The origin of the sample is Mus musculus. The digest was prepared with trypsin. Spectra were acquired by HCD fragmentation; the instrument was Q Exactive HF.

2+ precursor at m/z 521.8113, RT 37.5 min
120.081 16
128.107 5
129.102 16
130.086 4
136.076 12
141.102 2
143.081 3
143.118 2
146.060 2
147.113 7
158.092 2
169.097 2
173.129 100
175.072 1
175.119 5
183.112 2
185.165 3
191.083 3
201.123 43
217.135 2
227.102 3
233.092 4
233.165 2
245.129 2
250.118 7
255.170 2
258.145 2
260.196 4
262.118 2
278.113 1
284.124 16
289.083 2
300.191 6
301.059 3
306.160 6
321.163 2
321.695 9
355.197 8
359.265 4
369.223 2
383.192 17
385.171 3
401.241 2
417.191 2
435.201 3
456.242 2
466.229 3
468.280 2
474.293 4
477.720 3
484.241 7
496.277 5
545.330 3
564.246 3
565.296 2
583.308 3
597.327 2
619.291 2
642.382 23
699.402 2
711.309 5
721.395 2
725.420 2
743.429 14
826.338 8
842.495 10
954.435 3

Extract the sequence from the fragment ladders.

The 2+ precursor at m/z 521.8113 corresponds to a neutral mass of 1041.608 Da.

y ions: C-terminus first, starting mass water plus a proton (19.018):
y1 147.113: +128.095 = K
y2 260.196: +113.083 = L/I
y3 359.265: +99.069 = V
y4 474.293: +115.028 = D
y5 545.330: +71.037 = A
y6 642.382: +97.052 = P
y7 743.429: +101.047 = T
y8 842.495: +99.066 = V
MH+ minus the last y ion: 200.12 = possibly L/I + S, or T + V

b ladder, starting at 1.007 for a proton, read from the N-terminus:
b2 201.123: +200.116 = possibly L/I + S, or T + V
b3 300.191: +99.068 = V
b4 401.241: +101.050 = T

Partial sequence: [200.116 Da]VTPADVLK. Any L could be I.

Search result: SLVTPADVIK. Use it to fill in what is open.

200.116 = SL (calculated 200.116)
The peptide's calculated mass is 1041.607 Da.

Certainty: 99%
Explained peaks:
* 147.113 = y_1
* 260.196 = y_2
* 359.265 = y_3
* 474.293 = y_4
* 545.330 = y_5
* 642.382 = y_6
* 321.695 = y_6²⁺
* 743.429 = y_7
* 842.495 = y_8
* 201.123 = b_2
* 300.191 = b_3
* 401.241 = b_4
* 129.102 = y_1-H2O
* 130.086 = y_1-NH3
* 725.420 = y_7-H2O
* 183.112 = b_2-H2O
* 173.129 = a_2
* 141.102 = internal PA-CO
* 169.097 = internal PA
* 284.124 = internal PAD
* 383.192 = internal PADV
* 385.171 = internal TPAD
* 496.277 = internal PADVI